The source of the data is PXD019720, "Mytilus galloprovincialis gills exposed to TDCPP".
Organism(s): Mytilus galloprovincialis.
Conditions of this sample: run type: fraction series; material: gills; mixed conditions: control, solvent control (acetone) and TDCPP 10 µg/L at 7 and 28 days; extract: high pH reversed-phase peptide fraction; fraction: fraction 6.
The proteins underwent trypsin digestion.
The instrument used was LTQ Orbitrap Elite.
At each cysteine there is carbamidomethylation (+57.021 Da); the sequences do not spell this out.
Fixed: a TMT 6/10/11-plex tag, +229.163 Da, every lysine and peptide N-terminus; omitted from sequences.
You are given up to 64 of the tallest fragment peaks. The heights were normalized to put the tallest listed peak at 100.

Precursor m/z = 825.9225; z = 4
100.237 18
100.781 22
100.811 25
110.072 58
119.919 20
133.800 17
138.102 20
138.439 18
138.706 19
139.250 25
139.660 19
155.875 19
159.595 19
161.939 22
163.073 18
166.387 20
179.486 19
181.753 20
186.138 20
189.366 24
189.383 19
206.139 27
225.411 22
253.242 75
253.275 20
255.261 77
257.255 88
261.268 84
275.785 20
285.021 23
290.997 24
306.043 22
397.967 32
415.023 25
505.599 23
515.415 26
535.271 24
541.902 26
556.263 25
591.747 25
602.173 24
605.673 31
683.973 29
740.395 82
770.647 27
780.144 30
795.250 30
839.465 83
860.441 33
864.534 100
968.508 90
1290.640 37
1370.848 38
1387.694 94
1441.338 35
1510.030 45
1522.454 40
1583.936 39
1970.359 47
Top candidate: KYGGPPPGQDESNQPGAGHEVFCGK, 90%
Modifications: only the fixed ones | Elemental formula: C136[13C]12H225N36[15N]3O44S | Calculated monoisotopic mass: 3299.6602 Da | Precursor mass error: +0.2 ppm | Intensity explained: 26% | Cleavages seen: 6 of 24 | Measured neutral mass: 3299.661 Da | Residues the ladder does not order: K1-G4, P5-Q14, G16-H19, F22-K25
Fragment assignments:
100.237 18 ?
100.781 22 ?
100.811 25 ?
110.072 58 immonium H
119.919 20 ?
133.800 17 ?
138.102 20 ?
138.439 18 ?
138.706 19 ?
139.250 25 ?
139.660 19 ?
155.875 19 ?
159.595 19 ?
161.939 22 ?
163.073 18 ?
166.387 20 ?
179.486 19 ?
181.753 20 ?
186.138 20 ?
189.366 24 ?
189.383 19 ?
206.139 27 ?
225.411 22 ?
253.242 75 ?
253.275 20 ?
255.261 77 ?
257.255 88 ?
261.268 84 ?
275.785 20 ?
285.021 23 ?
290.997 24 ?
306.043 22 ?
397.967 32 ?
415.023 25 ?
505.599 23 ?
515.415 26 ?
535.271 24 ?
541.902 26 ?
556.263 25 ?
591.747 25 ?
602.173 24 ?
605.673 31 ?
683.973 29 ?
740.395 82 y4+
770.647 27 ?
780.144 30 ?
795.250 30 ?
839.465 83 y5+
860.441 33 ?
864.534 100 b4+
968.508 90 y6+
1290.640 37 y10+
1370.848 38 ?
1387.694 94 y11+
1441.338 35 ?
1510.030 45 ?
1522.454 40 ?
1583.936 39 ?
1970.359 47 ?